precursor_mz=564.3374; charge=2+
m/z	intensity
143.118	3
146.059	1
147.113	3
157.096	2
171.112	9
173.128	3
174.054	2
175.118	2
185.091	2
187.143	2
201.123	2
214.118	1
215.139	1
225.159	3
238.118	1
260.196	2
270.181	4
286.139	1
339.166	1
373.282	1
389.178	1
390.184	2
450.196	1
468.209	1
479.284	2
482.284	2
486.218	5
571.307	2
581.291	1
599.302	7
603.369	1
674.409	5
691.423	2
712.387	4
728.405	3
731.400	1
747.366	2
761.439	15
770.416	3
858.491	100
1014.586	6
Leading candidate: IGVPSATEIIK
Conf.: 99%
PTMs: none | Precursor mass error: +0.4 ppm | Bond coverage: 9 of 10 | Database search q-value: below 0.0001 | Source protein: Nucleolar RNA helicase 2 (DDX21, Q9NR30) | Precursor neutral mass: 1126.660 Da | Order not fixed by the main ion series: T7-E8
Fragment annotation: {"143.12": "a(2)", "147.11": "y(1)", "157.10": "int(GV)", "171.11": "b(2)", "185.09": "int(PS)", "260.20": "y(2)", "270.18": "b(3)", "373.28": "y(3)", "479.28": "y(9)²⁺", "486.22": "int(PSATE)", "599.30": "int(PSATEI)", "603.37": "y(5)", "674.41": "y(6)", "761.44": "y(7)", "858.49": "y(8)", "1014.59": "y(10)"}

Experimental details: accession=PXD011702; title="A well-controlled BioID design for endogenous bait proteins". The sample analysed here came from Homo sapiens. Experimental condition: strain: HCT116; material: cells; treatment: doxorubicin and biotin; dose: doxorubicin 1 µM; biotin 50 µM; time: 24 h; medium: McCoy's 5A with dialyzed FBS; extract: streptavidin enrichment of biotinylated proteins. Digestion enzyme: trypsin. Mass spectrometer used: Q Exactive. Peaks come from MaxQuant's processed lists, in which most multiply charged fragments are given as 1+.